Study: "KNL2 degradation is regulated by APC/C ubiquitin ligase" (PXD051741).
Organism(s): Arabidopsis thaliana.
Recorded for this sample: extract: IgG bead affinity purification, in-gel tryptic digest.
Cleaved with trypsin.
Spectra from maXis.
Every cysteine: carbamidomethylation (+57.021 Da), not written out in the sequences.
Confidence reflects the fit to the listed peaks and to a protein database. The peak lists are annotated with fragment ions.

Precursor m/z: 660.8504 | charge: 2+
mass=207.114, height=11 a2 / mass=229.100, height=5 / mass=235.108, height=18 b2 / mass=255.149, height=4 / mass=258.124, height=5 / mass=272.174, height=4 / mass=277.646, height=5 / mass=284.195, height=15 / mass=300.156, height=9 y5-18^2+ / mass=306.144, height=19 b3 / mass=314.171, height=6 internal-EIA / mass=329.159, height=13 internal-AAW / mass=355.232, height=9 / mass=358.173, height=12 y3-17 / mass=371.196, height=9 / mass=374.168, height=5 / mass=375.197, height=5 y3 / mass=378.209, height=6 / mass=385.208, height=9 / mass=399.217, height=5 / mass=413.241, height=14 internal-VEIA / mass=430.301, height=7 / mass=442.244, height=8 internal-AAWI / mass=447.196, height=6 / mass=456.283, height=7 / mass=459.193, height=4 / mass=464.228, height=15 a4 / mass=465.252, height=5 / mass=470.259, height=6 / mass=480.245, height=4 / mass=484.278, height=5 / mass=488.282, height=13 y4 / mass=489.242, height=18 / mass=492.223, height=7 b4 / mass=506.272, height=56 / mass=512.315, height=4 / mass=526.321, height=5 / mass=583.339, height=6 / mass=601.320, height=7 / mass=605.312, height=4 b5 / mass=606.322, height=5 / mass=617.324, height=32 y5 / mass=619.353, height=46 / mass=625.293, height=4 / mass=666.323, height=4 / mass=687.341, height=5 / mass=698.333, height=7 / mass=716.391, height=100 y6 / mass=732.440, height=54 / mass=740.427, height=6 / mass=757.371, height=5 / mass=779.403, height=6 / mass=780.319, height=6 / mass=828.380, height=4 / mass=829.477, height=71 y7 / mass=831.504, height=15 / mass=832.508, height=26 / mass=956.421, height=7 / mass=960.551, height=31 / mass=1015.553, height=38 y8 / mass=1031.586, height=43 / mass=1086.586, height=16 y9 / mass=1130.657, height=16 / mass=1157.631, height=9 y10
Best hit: YAAWIVEIAER (prob. 99%)
Elemental formula: C62H93N15O17
Precursor error: -0.9 ppm
Intensity explained: 45%
Bond coverage: 8 of 10
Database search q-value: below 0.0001
Order not fixed by the main ion series: A9-R11